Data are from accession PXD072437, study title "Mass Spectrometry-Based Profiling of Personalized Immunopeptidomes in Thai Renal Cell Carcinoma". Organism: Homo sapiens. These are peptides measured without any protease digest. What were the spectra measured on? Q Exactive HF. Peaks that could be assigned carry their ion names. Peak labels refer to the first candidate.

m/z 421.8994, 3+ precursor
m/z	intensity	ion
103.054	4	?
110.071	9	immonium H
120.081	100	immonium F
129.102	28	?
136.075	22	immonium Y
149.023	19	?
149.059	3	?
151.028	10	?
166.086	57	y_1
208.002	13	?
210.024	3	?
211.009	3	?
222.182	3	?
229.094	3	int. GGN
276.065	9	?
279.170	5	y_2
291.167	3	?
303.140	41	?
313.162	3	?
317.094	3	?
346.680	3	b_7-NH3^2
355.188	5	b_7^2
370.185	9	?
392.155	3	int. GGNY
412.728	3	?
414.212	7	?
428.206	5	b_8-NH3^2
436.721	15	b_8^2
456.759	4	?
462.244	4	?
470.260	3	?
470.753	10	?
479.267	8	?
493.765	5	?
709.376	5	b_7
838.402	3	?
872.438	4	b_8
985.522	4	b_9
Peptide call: KSKHGGNYLLF [very likely]
Precursor error: -0.6 ppm; Cleavages seen: 4 of 10; Protein: Tensin-1 (TNS1, Q9HBL0); Neutral mass: 1262.676 Da